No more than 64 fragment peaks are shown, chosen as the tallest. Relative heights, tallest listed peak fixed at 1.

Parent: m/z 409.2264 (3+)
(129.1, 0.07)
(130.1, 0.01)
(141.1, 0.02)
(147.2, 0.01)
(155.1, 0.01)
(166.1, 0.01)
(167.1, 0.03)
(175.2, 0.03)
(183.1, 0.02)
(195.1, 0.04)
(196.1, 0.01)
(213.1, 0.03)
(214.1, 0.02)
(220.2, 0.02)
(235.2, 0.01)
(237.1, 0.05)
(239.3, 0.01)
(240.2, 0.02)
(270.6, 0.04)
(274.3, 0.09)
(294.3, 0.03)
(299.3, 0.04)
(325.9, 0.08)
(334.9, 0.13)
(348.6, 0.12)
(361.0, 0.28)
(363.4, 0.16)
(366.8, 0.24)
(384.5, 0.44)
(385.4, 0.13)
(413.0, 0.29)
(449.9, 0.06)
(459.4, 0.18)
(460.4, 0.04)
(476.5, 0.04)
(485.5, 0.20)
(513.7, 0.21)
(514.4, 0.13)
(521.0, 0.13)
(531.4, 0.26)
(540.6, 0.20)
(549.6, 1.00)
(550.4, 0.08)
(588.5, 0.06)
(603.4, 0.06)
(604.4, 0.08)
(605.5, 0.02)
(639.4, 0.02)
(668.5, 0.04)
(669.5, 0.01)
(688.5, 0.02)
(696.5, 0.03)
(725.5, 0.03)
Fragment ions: y1-H2O = 129.1; y5-H2O++ = 325.9; y5++ = 334.9; b6++ = 348.6; y9+++ = 366.8; y6++ = 384.5; b7++ = 413.0; b4 = 459.4; b4 M+1 = 460.4; y8++ = 513.7; y4 = 531.4; b9++ or y9-H2O++ = 540.6; y9++ = 549.6; y5 = 668.5; y5 M+1 = 669.5
Candidates:
- KASD(+57.02)VHEVRK 0.30
- (+57.02)-KASDVHEVRK 0.10
- KASDVHE(+57.02)VRK 0.10
- KASDVH(+57.02)EVRK 0.10
Measured neutral mass: 1224.657 Da

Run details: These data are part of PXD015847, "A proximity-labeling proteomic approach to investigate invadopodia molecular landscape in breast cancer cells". The biological source of the sample is Homo sapiens. Sample details: strain: MDA-MB-231; material: cells; extract: avidin pulldown of biotinylated proteins. The proteins had been digested by trypsin. These spectra were measured on LTQ Orbitrap Velos. Fragment m/z values are accurate only to about 0.5.